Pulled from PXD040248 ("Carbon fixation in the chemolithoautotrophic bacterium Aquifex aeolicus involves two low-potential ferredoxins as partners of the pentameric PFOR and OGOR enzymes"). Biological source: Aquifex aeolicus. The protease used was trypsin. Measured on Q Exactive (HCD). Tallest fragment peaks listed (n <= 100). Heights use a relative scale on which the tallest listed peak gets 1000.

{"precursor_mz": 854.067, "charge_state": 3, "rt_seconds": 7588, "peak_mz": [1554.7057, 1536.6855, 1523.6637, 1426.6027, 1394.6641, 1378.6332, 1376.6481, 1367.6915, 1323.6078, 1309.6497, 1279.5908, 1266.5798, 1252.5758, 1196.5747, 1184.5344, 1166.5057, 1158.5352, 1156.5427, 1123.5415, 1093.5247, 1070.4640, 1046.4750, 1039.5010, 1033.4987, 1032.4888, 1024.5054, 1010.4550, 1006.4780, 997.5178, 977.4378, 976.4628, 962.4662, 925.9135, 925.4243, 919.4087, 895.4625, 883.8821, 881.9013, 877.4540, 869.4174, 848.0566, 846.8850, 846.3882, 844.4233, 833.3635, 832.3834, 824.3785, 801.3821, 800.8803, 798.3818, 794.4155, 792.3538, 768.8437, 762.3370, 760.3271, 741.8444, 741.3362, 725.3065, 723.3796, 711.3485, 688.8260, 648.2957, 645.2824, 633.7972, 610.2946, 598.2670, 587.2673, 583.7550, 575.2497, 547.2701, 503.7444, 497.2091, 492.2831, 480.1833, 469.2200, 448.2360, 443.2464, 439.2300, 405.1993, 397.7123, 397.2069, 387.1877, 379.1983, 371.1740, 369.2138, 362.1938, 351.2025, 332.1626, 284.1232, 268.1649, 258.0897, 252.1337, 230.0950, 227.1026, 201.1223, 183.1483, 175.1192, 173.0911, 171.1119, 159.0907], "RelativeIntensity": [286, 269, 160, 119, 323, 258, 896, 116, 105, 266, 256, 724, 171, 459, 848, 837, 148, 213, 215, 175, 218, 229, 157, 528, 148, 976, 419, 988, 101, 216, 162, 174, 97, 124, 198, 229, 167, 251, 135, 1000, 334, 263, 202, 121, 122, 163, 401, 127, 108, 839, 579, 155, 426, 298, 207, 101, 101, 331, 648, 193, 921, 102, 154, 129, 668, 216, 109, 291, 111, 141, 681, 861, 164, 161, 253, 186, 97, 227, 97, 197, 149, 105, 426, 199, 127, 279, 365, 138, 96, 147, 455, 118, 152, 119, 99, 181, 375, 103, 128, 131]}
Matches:
1. RN[Ammonia-loss]GADIIATEC[Carbamidomethyl]PLC[Carbamidomethyl]HASLEMYR (0.70)
Precursor neutral mass: 2559.179 Da
Annotated peaks: 175.1192 y1, 469.2200 y3, 598.2670 y4, 711.3485 y5, 798.3818 y6, 869.4174 y7, 1006.4780 y8, 503.7444 y8^2+, 1166.5057 y9, 583.7550 y9^2+, 1279.5908 y10, 1376.6481 y11, 688.8260 y11^2+, 1536.6855 y12, 768.8437 y12^2+, 833.3635 y13^2+, 883.8821 y14^2+, 919.4087 y15^2+, 1032.4888 y17^2+, 497.2091 b5, 610.2946 b6, 723.3796 b7, 362.1938 b7^2+, 794.4155 b8, 397.7123 b8^2+, 895.4625 b9, 448.2360 b9^2+, 1024.5054 b10, 1184.5344 b11, 1394.6641 b13, 1554.7057 b14, 846.3882 b15^2+, 881.9013 b16^2+, 925.4243 b17^2+, 1046.4750 b19^2+, 575.2497 y9-NH3^2+, 760.3271 y12-NH3^2+, 480.1833 b5-NH3, 877.4540 b9-H2O, 439.2300 b9-H2O^2+, 1156.5427 a11, 848.0566 p-H2O^3+, 173.0911 AT internal, 201.1223 SL internal, 230.0950 C[Carbamidomethyl]P-CO internal, 258.0897 C[Carbamidomethyl]P internal, 371.1740 C[Carbamidomethyl]PL internal, 846.8850 b15^2+ iso1